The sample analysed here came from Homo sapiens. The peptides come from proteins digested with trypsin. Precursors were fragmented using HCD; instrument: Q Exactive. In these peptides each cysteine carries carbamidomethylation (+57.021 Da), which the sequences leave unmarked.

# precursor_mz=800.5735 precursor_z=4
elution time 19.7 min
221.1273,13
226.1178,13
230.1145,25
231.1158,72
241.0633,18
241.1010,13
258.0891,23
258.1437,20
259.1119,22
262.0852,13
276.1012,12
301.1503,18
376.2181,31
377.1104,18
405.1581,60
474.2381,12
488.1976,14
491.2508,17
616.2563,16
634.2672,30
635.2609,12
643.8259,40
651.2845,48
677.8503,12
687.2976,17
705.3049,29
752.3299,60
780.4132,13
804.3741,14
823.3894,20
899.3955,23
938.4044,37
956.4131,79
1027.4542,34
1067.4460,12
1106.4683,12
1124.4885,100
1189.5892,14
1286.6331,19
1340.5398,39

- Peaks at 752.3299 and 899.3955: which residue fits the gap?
  Here the gap is 147.0656, a match for phenylalanine (F) with its residue mass of 147.0684.

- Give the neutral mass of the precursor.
  3198.265 Da, obtained as 4 × (m/z − 1.00728).

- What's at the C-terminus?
  K (lysine).

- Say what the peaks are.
  y3 +TQK (376.2181); y4 +D (491.2508); y5 +C (651.2845); y6 +T (752.3299); y7 +F (899.3955); y8 +G (956.4131); y9 +A (1027.4542); y10 +P (1124.4885); b2 +CP (258.0891); b3 +F (405.1581); b5 +TQ (634.2672); b6 +A (705.3049); b7 +V (804.3741); y2-NH3 (258.1437); y8-H2O (938.4044); b4-H2O (488.1976); b5-H2O (616.2563); b6-H2O (687.2976); PAG internal (226.1178); TQ internal (230.1145); TC internal (262.0852); TQA internal (301.1503); TCD internal (377.1104); PFTQ internal (474.2381)

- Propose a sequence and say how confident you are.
  - CPFTQAVCCEDHIHCCPAGFTCDTQK (99%)

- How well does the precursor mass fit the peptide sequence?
  Since the calculated m/z is 800.5709, the error works out to +3.3 ppm.